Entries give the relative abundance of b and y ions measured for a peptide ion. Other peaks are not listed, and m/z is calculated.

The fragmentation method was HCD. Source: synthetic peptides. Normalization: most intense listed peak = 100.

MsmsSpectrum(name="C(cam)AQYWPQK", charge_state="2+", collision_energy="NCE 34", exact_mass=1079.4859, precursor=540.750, ms2=[(147.113, 18, "y1+"), (232.075, 22, "b2+"), (275.171, 6, "y2+"), (360.134, 30, "b3+"), (372.224, 100, "y3+"), (523.197, 6, "b4+"), (558.303, 22, "y4+"), (709.276, 3, "b5+"), (721.367, 13, "y5+"), (806.329, 1, "b6+"), (849.425, 13, "y6+"), (920.462, 7, "y7+")])

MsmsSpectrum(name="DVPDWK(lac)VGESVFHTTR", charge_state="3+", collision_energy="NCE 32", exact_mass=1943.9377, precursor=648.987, ms2=[(175.119, 44, "y1+"), (215.103, 37, "b2+"), (257.640, 29, "y4++"), (276.167, 23, "y2+"), (312.155, 3, "b3+"), (331.174, 16, "y5++"), (377.214, 33, "y3+"), (380.709, 1, "y6++"), (424.225, 21, "y7++"), (485.237, 5, "b8++"), (488.746, 4, "y8++"), (514.273, 92, "y4+"), (517.257, 47, "y9++"), (566.791, 37, "y10++"), (593.275, 5, "b10++"), (613.262, 4, "b5+"), (661.342, 62, "y5+"), (666.849, 15, "y11++"), (716.343, 6, "b12++"), (759.889, 22, "y12++"), (847.442, 41, "y7+"), (865.928, 65, "y14++"), (915.463, 3, "y15++"), (969.468, 2, "b8+"), (976.485, 18, "y8+"), (1033.506, 100, "y9+"), (1132.575, 50, "y10+"), (1332.691, 11, "y11+")])

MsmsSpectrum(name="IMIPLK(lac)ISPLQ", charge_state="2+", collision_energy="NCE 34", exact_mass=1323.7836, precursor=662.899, ms2=[(147.076, 100, "y1+"), (245.132, 79, "b2+"), (260.160, 22, "y2+"), (357.213, 67, "y3+"), (358.216, 17, "b3+"), (384.738, 4, "b6++"), (444.245, 58, "y4+"), (455.269, 8, "b4+"), (568.353, 4, "b5+"), (757.445, 4, "y6+"), (768.469, 30, "b6+"), (881.553, 3, "b7+"), (967.582, 7, "y8+"), (968.585, 6, "b8+"), (1065.638, 2, "b9+")])

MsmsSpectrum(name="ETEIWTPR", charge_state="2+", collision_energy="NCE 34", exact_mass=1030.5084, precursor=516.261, ms2=[(175.119, 27, "y1+"), (231.098, 10, "b2+"), (272.172, 32, "y2+"), (336.695, 1, "y5++"), (360.140, 9, "b3+"), (373.219, 42, "y3+"), (559.299, 100, "y4+"), (672.383, 41, "y5+"), (801.425, 35, "y6+"), (902.473, 3, "y7+")])

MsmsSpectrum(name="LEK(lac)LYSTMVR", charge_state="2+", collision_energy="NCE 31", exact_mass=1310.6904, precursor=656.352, ms2=[(175.119, 24, "y1+"), (243.134, 19, "b2+"), (274.187, 5, "y2+"), (297.157, 1, "y5++"), (405.228, 6, "y3+"), (435.231, 1, "y7++"), (443.250, 64, "b3+"), (506.276, 8, "y4+"), (535.289, 4, "y8++"), (556.334, 4, "b4+"), (593.308, 42, "y5+"), (599.810, 1, "y9++"), (719.397, 1, "b5+"), (756.371, 100, "y6+"), (806.429, 1, "b6+"), (869.455, 79, "y7+"), (1069.571, 30, "y8+"), (1198.614, 4, "y9+")])

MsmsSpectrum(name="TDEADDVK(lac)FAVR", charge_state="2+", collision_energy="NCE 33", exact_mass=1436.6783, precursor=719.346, ms2=[(175.119, 63, "y1+"), (217.082, 83, "b2+"), (274.187, 13, "y2+"), (345.224, 28, "y3+"), (346.124, 37, "b3+"), (417.162, 8, "b4+"), (492.293, 53, "y4+"), (647.216, 7, "b6+"), (692.409, 79, "y5+"), (791.477, 52, "y6+"), (906.504, 50, "y7+"), (1021.531, 100, "y8+"), (1092.568, 74, "y9+"), (1221.611, 29, "y10+")])

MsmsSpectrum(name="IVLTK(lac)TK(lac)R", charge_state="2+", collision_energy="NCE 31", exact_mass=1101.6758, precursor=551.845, ms2=[(175.119, 18, "y1+"), (213.160, 64, "b2+"), (314.207, 3, "b5++"), (326.244, 6, "b3+"), (338.703, 3, "y4++"), (375.235, 6, "y2+"), (389.227, 11, "y5++"), (427.292, 2, "b4+"), (445.769, 19, "y6++"), (476.283, 16, "y3+"), (495.303, 2, "y7++"), (627.408, 1, "b5+"), (676.399, 28, "y4+"), (777.446, 52, "y5+"), (890.531, 100, "y6+"), (989.599, 12, "y7+")])

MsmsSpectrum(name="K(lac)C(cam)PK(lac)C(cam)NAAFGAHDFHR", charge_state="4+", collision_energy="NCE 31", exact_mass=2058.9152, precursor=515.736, ms2=[(175.119, 100, "y1+"), (312.178, 8, "y2+"), (329.491, 1, "y8+++"), (329.665, 2, "b4++"), (335.149, 4, "b7+++"), (353.170, 6, "y9+++"), (356.170, 25, "y5++"), (361.154, 1, "b2+"), (391.688, 6, "y6++"), (420.199, 24, "y7++"), (459.246, 14, "y3+"), (493.733, 54, "y8++"), (496.224, 11, "b12+++"), (529.252, 50, "y9++"), (537.739, 2, "b8++"), (564.770, 28, "y10++"), (567.263, 1, "y14+++"), (574.273, 21, "y4+"), (621.792, 14, "y11++"), (629.275, 1, "b15+++"), (701.807, 2, "y12++"), (711.332, 18, "y5+"), (743.832, 1, "b12++"), (782.369, 4, "y6+"), (818.354, 1, "b5+"), (839.391, 26, "y7+"), (932.396, 3, "b6+"), (986.459, 7, "y8+"), (1057.496, 4, "y9+")])

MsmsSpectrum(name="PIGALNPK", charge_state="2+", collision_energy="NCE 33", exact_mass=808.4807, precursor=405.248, ms2=[(147.113, 25, "y1+"), (211.144, 13, "b2+"), (244.166, 100, "y2+"), (268.166, 9, "b3+"), (339.203, 7, "b4+"), (358.208, 27, "y3+"), (452.287, 3, "b5+"), (471.293, 7, "y4+"), (542.330, 4, "y5+"), (599.351, 78, "y6+"), (712.435, 36, "y7+")])

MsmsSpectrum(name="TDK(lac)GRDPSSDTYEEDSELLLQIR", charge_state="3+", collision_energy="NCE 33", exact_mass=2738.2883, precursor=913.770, ms2=[(175.119, 45, "y1+"), (217.082, 23, "b2+"), (288.203, 30, "y2+"), (373.177, 8, "b6++"), (416.262, 56, "y3+"), (417.198, 12, "b3+"), (465.220, 4, "b8++"), (508.736, 4, "b9++"), (529.346, 100, "y4+"), (566.249, 15, "b10++"), (616.773, 25, "b11++"), (630.321, 12, "b5+"), (642.430, 87, "y5+"), (698.305, 6, "b12++"), (745.348, 44, "b6+"), (755.514, 73, "y6+"), (762.826, 6, "b13++"), (884.556, 33, "y7+"), (884.861, 3, "b15++"), (929.432, 18, "b8+"), (949.455, 5, "y16++"), (971.588, 65, "y8+"), (1016.464, 19, "b9+"), (1086.615, 65, "y9+"), (1131.491, 48, "b10+"), (1215.658, 59, "y10+"), (1232.539, 46, "b11+"), (1262.114, 5, "y21++"), (1344.701, 48, "y11+"), (1395.602, 20, "b12+"), (1507.764, 7, "y12+"), (1524.645, 14, "b13+"), (1608.812, 5, "y13+"), (1653.688, 3, "b14+")])